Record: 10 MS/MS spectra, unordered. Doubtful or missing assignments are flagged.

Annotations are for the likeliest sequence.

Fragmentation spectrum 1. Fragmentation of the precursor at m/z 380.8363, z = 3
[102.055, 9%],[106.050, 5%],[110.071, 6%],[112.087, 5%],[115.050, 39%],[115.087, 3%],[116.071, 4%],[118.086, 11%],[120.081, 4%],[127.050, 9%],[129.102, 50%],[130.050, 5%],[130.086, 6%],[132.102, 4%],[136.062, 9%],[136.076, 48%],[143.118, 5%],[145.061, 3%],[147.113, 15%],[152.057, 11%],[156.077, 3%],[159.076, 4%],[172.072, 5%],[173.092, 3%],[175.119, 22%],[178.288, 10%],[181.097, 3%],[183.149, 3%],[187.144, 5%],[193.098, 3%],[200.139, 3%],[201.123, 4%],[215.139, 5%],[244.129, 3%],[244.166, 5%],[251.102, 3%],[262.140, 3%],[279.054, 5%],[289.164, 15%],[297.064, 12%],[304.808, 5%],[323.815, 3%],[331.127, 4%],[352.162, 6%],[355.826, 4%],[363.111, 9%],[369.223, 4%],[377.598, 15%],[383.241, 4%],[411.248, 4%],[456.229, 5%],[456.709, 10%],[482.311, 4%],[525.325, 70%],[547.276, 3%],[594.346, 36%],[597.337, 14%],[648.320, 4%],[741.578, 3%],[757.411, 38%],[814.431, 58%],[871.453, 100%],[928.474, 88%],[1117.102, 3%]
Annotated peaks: Imm-R-17 112.087; b2 115.050; Imm-Y 136.076; b3 172.072; y1 175.119; y8(3+) 323.815; y3-17 411.248; y7(2+) 456.709; y4 525.325; y5-98 594.346; y6-98 757.411; y7-98 814.431; y8-98 871.453; y9-98 928.474
Candidate peptides:
- GGGGGYS(+79.97)PPRR (90%)
Intensity explained: 61%
Neutral mass: 1139.487 Da

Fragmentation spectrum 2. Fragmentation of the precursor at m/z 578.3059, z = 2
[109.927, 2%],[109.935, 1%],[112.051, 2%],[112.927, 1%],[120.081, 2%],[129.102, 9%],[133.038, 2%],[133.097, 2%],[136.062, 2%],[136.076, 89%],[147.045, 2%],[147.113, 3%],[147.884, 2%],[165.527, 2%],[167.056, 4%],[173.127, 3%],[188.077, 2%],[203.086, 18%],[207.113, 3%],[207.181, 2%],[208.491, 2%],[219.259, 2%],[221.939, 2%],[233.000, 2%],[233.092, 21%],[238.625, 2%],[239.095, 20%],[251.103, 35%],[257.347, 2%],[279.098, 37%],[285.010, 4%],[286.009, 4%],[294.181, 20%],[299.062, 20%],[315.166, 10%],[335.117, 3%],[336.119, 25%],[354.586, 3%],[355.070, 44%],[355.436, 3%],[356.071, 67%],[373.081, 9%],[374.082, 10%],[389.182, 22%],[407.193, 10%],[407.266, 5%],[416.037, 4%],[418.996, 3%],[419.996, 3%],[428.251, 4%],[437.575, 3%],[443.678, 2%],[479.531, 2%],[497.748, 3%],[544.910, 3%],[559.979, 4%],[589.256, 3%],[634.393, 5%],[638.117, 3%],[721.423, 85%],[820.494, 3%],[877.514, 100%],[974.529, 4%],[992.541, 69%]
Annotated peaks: Imm-F 120.081; y1-18 129.102; Imm-Y 136.076; y1 147.113; a2 251.103; b2 279.098; y2 294.181; internal SNL 315.166; b3 336.119; y3 407.266; internal SNLL 428.251; y5 634.393; y6 721.423; y7 820.494; y8 877.514; y9-18 974.529; y9 992.541
Candidate peptides:
- YDGVSNLLFK (99%)
Intensity explained: 60%
Neutral mass: 1154.597 Da

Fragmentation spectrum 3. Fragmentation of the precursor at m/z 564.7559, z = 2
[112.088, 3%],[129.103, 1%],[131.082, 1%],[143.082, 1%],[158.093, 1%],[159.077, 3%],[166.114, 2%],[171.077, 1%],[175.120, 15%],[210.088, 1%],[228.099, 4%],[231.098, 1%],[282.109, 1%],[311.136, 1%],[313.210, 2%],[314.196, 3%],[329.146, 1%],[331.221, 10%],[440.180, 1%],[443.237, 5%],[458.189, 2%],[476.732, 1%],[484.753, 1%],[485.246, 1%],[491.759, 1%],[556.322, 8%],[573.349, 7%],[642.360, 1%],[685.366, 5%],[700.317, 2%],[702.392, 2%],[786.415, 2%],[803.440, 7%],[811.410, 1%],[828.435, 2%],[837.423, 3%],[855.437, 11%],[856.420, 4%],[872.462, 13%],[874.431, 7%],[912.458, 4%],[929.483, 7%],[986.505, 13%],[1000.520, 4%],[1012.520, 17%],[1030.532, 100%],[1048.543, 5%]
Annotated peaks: Imm-R-17 112.088; a2 131.082; y1-17 158.093; b2 159.077; y1 175.120; b3-98 228.099; y2-18 313.210; y2-17 314.196; b4-98 329.146; y2 331.221; y3-17 443.237; b5-98 458.189; y4-17 556.322; y4 573.349; y5-17 685.366; b7-98 700.317; y5 702.392; y6-17 786.415; y6 803.440; b8-98 856.420; y7-98 872.462; y8-98 929.483
Candidate peptides:
- TGS(+79.97)TEIERR (99%)
Intensity explained: 36%
Neutral mass: 1127.497 Da

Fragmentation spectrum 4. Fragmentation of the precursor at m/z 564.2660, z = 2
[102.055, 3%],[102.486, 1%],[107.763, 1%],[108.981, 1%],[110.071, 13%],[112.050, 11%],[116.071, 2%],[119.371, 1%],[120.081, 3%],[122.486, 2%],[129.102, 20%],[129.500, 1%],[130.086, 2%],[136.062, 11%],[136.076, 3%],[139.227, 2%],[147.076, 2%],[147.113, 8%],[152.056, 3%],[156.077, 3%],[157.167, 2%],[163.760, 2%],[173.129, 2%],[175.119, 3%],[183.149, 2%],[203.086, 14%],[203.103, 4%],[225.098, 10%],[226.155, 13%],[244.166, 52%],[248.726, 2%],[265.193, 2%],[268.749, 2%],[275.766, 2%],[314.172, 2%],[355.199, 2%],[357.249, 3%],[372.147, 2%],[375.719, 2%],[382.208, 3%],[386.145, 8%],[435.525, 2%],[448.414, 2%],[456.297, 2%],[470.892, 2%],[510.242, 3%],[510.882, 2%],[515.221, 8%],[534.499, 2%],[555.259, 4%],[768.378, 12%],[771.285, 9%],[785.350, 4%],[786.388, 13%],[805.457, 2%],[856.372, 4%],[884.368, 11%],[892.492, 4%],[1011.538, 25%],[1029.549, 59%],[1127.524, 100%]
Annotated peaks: Imm-E 102.055; Imm-H 110.071; y1-18 129.102; y1-17 130.086; y1 147.113; b2 225.098; y2-18 226.155; y2 244.166; y3 357.249; b6(2+) 386.145; precursor-18(2+) 555.259; b6 771.285; b7-98 786.388; y7-98 805.457; a7 856.372; b7 884.368; y8-98 892.492; precursor 1127.524
Candidate peptides:
- HSS(+79.97)ELHLPK (90%)
- HS(+79.97)SELHLPK (5%)
Intensity explained: 56%
Neutral mass: 1126.517 Da

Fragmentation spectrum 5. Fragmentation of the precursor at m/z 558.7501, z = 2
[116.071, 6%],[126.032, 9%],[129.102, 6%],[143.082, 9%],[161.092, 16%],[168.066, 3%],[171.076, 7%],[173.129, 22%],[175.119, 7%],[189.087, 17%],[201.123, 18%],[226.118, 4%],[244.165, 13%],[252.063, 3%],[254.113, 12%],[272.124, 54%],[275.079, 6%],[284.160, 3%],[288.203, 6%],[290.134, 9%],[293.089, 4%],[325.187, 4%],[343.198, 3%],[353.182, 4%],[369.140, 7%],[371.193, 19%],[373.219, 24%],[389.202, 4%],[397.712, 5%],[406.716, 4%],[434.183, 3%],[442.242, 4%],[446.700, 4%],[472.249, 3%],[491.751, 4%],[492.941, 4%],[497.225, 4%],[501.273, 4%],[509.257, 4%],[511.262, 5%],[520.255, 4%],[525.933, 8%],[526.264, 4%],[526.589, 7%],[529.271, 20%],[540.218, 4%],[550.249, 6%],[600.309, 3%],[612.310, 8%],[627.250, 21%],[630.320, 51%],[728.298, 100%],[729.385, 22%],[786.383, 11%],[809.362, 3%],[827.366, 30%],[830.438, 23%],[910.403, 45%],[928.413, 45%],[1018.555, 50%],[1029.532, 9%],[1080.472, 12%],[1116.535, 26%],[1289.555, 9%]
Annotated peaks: a2 161.092; b2-18 171.076; internal TV-28 173.129; y1 175.119; b2 189.087; internal TV 201.123; b3-18 272.124; b3 290.134; b4-18 371.193; y3 373.219; b4 389.202; y4-98 442.242; y5-98 529.271; y4 540.218; y5 627.250; y6-98 630.320; y6 728.298; y7-98 729.385; y7-18 809.362; y7 827.366; y8-98 830.438; y8-18 910.403; y8 928.413
Candidate peptides:
- STTVTSS(+79.97)PTR (98%)
Intensity explained: 65%
Neutral mass: 1115.486 Da

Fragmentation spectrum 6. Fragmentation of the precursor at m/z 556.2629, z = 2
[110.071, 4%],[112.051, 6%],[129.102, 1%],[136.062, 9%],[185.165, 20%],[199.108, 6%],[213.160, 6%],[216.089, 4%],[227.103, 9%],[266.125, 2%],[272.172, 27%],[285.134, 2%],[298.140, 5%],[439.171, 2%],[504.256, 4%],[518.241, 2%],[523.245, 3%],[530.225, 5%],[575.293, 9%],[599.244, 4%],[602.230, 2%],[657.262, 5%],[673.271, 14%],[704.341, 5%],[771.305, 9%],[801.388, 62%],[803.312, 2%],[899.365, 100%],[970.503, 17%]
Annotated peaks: a2 185.165; internal PE-28 199.108; b2 213.160; internal PE 227.103; y2 272.172; internal PEA 298.140; y3 439.171; y4-98 504.256; y5-98 575.293; y4 602.230; y5 673.271; y6-98 704.341; y7-98 801.388; y7 899.365
Candidate peptides:
- VLPEAYS(+79.97)PR (99%)
Intensity explained: 78%
Neutral mass: 1110.511 Da

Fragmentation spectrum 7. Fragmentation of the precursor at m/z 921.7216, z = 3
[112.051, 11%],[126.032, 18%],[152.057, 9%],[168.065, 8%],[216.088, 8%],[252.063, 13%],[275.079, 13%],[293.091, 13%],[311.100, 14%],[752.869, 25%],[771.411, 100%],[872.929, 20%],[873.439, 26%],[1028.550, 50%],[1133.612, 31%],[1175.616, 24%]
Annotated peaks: y7 771.411; y16-18(2+) 872.929; y10 1028.550; y11 1175.616
Candidate peptides:
- QGS(+79.97)RNS(+79.97)NPEDNTQFGSLPLQNSGR (35%)
- QGSRNS(+79.97)NPEDNT(+79.97)QFGSLPLQNSGR (10%)
- QGS(+79.97)RNSNPEDNT(+79.97)QFGSLPLQNSGR (10%)
Neutral mass: 2762.143 Da

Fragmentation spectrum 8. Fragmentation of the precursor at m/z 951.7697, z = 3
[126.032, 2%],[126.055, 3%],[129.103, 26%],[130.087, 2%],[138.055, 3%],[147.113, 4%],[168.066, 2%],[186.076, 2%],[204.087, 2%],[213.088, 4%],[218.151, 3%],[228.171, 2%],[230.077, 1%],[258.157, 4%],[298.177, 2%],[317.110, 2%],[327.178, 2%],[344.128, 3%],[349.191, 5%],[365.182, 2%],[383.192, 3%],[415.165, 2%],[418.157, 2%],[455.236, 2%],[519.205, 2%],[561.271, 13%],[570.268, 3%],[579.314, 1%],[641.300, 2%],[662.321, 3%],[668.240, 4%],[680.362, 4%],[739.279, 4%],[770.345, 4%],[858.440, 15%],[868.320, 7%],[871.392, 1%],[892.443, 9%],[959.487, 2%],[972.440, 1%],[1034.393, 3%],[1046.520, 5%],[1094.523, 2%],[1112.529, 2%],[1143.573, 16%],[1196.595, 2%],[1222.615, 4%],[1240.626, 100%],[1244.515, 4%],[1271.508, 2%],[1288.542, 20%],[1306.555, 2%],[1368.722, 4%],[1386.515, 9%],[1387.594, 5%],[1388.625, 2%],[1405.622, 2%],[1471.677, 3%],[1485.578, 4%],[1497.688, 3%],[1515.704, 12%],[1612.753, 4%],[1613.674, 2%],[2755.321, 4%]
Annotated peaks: y1-18 129.103; y1-17 130.087; y1 147.113; internal PD 213.088; y2 218.151; internal VK 228.171; internal ND 230.077; b2 258.157; internal TPV 298.177; internal SND 317.110; b3-98 327.178; internal PDM 344.128; y3 349.191; internal PPST 383.192; internal PDMA 415.165; internal TSND 418.157; b4-98 455.236; y5 561.271; b5-98 570.268; internal PPSTPV 579.314; b6-98 641.300; y6 662.321; b5 668.240; b6 739.279; b7-98 770.345; y8 858.440; b7 868.320; b8-98 871.392; y17(2+) 892.443; y9 959.487; b9-98 972.440; y10 1046.520; y11 1143.573; y12-18 1222.615; y12 1240.626; b12-98 1288.542; y13 1368.722; b12 1386.515; b13 1485.578; b14-98 1515.704; b15-98 1612.753; b14 1613.674
Candidate peptides:
- RTS(+79.97)QDAETTSNDVKPPSTPVTPDMAK (95%)
Intensity explained: 85%
Neutral mass: 2852.287 Da

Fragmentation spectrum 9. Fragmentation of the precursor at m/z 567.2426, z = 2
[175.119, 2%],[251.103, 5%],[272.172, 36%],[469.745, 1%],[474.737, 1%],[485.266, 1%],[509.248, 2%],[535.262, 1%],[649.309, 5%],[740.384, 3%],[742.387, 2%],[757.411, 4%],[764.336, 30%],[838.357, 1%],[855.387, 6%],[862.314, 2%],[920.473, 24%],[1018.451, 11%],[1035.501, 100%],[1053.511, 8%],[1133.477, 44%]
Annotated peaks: y1 175.119; a2 251.103; y2 272.172; y6-98 757.411; b6-98 764.336; y6-17 838.357; y6 855.387; b6 862.314; y7-98 920.473; y7 1018.451; precursor 1133.477
Candidate peptides:
- DYPRYS(+79.97)PR (99%)
Intensity explained: 57%
Neutral mass: 1132.471 Da

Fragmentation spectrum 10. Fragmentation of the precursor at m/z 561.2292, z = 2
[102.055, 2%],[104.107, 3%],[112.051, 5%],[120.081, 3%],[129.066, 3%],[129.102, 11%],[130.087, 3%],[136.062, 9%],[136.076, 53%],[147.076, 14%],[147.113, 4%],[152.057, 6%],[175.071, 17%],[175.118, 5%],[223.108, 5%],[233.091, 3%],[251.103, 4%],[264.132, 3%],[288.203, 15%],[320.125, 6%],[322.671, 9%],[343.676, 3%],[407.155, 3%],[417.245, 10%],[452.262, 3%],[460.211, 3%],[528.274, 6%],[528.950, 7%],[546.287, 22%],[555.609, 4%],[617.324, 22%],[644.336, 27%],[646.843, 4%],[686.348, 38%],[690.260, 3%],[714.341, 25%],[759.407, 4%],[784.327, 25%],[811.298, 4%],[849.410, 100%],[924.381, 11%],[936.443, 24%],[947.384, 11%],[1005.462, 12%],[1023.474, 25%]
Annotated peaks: Imm-E 102.055; Imm-Y 136.076; a2 147.076; b2 175.071; y1 175.118; internal SY-28 223.108; internal SY-18 233.091; internal SY 251.103; y2 288.203; b3-18 320.125; y6-98(2+) 343.676; b4-98 407.155; y3 417.245; y4-18 528.274; y4 546.287; y5 617.324; y6-98 686.348; y6 784.327; y7-98 849.410; y8-98 936.443; y7 947.384
Candidate peptides:
- SSYS(+79.97)AEELR (99%)
Intensity explained: 67%
Neutral mass: 1120.444 Da

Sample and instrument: Sample source (organism): Exaiptasia diaphana. The proteins underwent trypsin digestion. Fragment m/z values are singly charged equivalents where a charge could be assigned, and as recorded otherwise.